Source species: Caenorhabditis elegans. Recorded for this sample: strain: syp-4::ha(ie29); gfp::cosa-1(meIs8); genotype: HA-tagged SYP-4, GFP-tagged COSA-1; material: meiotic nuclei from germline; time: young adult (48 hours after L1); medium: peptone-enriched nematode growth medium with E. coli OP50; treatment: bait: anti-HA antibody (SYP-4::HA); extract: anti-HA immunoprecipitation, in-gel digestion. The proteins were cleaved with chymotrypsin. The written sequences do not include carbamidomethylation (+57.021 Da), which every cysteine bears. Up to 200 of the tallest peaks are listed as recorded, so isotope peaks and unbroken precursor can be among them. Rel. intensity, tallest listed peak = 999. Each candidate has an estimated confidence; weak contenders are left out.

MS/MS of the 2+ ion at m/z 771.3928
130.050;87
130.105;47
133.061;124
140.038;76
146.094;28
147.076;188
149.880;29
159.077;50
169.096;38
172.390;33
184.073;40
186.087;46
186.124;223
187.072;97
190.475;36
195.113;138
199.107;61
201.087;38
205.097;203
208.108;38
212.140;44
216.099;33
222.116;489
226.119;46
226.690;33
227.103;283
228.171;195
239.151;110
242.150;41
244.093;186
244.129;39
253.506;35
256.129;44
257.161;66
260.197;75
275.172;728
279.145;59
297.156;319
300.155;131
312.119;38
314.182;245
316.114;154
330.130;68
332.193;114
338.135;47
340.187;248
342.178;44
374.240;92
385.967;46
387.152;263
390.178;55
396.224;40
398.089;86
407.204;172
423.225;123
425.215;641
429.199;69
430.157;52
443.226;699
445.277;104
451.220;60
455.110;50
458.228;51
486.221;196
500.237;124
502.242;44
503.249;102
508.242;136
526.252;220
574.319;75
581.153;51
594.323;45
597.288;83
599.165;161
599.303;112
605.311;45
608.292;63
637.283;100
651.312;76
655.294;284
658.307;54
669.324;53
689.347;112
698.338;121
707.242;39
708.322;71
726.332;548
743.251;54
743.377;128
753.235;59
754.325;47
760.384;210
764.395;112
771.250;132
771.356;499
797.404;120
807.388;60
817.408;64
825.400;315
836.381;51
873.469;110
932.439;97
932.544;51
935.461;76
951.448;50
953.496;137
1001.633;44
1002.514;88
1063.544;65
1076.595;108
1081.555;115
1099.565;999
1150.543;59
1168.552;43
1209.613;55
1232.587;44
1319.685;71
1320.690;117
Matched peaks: [(147.076, "y1"), (275.172, "y2"), (374.240, "y3"), (445.277, "y4"), (574.319, "y5"), (760.384, "y7"), (873.469, "y8"), (1002.514, "y9"), (1099.565, "y10"), (187.072, "b2"), (443.226, "b4"), (669.324, "b6"), (1168.552, "b11"), (130.050, "y1-NH3"), (257.161, "y2-H2O"), (1081.555, "y10-H2O"), (1209.613, "y11-H2O"), (605.311, "y11-H2O++"), (297.156, "b3-H2O"), (425.215, "b4-H2O"), (651.312, "b6-H2O"), (764.395, "b7-H2O"), (951.448, "b9-NH3"), (1150.543, "b11-H2O"), (159.077, "a2"), (300.155, "int. EIG"), (312.119, "int. EEA-H2O"), (314.182, "int. GKQ"), (316.114, "int. GEE"), (330.130, "int. EEA"), (340.187, "int. PEI"), (387.152, "int. GEEA"), (429.199, "int. EIGE"), (526.252, "int. PEIGE"), (655.294, "int. PEIGEE")]
Match: EGKQPEIGEEAVKQ
Chance of being right: 99%
Elemental formula: C65H108N18O25; Matched intensity: 45%; Bonds covered: 10 of 13; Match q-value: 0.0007; Observed mass: 1540.771 Da